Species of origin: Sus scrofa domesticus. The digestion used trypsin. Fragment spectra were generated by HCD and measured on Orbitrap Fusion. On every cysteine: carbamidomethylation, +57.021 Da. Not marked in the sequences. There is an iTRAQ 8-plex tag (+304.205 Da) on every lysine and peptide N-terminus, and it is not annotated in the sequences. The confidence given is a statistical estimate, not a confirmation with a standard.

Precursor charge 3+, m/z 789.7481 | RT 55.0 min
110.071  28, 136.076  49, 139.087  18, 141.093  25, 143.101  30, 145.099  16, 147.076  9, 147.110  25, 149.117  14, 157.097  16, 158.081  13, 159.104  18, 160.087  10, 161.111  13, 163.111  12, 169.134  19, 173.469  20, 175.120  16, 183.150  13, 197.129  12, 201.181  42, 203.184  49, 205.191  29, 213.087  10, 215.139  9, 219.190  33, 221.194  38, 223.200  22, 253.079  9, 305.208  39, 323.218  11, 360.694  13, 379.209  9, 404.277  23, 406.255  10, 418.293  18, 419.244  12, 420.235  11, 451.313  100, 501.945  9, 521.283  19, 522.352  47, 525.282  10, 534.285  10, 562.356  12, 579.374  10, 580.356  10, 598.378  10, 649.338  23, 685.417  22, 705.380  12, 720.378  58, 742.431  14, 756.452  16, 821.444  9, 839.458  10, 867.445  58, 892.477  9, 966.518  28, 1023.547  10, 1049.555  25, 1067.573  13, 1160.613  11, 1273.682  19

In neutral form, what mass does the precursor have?
First m/z − 1.00728, then × 3: 2366.222 Da.

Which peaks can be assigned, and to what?
451.313 (y1); 867.445 (b5); 720.378 (b4); 136.076 (imm. Y); 522.352 (y2); 305.208 (cleaved tag); 966.518 (b6); 1049.555 (b7-18); 649.338 (b3); 685.417 (y3); 521.283 (b2); 756.452 (y4); 1067.573 (b7); 406.255 (b1)

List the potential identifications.
TDQAFVTLTTNDAYAK
How sure: very likely